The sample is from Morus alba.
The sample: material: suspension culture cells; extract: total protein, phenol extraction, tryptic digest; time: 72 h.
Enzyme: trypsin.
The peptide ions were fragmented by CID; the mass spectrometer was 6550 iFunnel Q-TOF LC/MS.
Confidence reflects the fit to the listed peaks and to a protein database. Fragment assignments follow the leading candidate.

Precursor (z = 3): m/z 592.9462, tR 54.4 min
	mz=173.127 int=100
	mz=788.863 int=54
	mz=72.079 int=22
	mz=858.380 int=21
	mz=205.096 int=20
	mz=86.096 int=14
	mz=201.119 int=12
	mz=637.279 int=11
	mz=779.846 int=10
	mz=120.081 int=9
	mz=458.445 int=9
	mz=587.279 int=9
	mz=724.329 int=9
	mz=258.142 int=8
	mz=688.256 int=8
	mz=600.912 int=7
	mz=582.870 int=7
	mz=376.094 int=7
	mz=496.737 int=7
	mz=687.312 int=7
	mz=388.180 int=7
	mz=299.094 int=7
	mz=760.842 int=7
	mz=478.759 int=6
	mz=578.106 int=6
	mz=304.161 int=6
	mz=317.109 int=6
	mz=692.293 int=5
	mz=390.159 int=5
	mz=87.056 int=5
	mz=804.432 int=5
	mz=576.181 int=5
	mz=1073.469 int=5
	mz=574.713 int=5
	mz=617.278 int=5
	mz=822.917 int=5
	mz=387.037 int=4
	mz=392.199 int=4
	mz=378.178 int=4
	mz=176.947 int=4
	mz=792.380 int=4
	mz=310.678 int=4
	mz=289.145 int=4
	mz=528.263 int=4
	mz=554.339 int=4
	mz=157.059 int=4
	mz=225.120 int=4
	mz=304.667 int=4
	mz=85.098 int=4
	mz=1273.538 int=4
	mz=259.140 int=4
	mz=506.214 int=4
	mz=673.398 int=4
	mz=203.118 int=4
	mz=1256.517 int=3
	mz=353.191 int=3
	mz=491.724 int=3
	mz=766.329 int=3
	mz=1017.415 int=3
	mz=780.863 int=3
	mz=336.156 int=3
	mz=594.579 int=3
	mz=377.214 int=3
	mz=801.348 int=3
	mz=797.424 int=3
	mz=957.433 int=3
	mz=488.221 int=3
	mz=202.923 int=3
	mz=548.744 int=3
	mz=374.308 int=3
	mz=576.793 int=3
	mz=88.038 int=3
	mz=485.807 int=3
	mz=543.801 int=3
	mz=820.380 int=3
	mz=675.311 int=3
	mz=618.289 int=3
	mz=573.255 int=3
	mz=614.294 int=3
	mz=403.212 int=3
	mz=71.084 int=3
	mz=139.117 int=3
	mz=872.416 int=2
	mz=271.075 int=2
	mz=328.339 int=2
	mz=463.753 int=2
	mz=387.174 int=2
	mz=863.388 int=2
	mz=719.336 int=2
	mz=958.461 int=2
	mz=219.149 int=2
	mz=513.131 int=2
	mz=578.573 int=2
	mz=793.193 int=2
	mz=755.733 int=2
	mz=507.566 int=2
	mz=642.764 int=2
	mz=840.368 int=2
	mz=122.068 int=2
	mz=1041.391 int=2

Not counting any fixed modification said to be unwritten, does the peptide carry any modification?
No modification to report.

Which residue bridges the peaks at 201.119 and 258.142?
They sit 57.023 apart, and that matches glycine (G) (residue mass 57.021).

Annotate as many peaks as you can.
72.079 → V immonium
86.096 → L/I immonium
87.056 → N immonium
88.038 → D immonium
120.081 → F immonium
173.127 → a(2)
201.119 → b(2)
205.096 → int GF
258.142 → b(3)
304.161 → int GFV
317.109 → int SDN
387.174 → y(3)
573.255 → y(5)
587.279 → prec-NH3^3+
637.279 → y(12)^2+
688.256 → y(6)
779.846 → y(15)-H2O^2+
788.863 → y(15)^2+
792.380 → a(8)
801.348 → y(7)
820.380 → b(8)
840.368 → y(8)-H2O
858.380 → y(8)
957.433 → y(9)
958.461 → b(10)-H2O
1256.517 → y(12)-NH3
1273.538 → y(12)

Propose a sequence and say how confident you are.
SIGFVSDNVGLDADHCK
Conf.: 0.99

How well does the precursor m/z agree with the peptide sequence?
Taking 592.9456 as the calculated m/z, the error equals +1.1 ppm.

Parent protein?
S-adenosylmethionine synthase (L484_025140, W9RAW2, Morus notabilis), residues 75 to 91.